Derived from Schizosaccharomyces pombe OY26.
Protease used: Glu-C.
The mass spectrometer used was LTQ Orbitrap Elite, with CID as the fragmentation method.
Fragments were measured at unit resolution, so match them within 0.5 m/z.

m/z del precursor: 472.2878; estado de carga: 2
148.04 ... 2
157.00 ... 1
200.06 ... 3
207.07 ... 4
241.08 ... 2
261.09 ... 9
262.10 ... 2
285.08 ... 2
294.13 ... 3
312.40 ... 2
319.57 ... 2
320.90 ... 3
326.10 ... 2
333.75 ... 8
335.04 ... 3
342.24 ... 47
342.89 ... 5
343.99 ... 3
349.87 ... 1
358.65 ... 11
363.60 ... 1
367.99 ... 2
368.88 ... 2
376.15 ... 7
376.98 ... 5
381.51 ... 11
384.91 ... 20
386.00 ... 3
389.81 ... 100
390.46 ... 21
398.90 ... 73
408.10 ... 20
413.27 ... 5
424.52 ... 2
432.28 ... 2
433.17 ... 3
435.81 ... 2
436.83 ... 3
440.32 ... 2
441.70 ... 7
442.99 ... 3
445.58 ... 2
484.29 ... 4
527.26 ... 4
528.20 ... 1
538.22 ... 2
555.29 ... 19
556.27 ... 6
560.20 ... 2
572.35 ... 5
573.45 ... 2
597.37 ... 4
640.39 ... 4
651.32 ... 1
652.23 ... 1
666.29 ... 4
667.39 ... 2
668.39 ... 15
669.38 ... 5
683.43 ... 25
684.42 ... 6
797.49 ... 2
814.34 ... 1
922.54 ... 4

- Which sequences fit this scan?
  {"RQKAAKLE": "99%"}

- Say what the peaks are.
  148.04 is y1 +E | 261.09 is y2 +L | 413.27 is b3 +RQK | 484.29 is b4 +A | 555.29 is b5 +A | 683.43 is b6 +K | 342.24 is b6++ | 398.90 is b7++ +L | 389.81 is b7-H2O++ | 556.27 is b5 isotope | 684.42 is b6 isotope

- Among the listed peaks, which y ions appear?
  y1 and y2.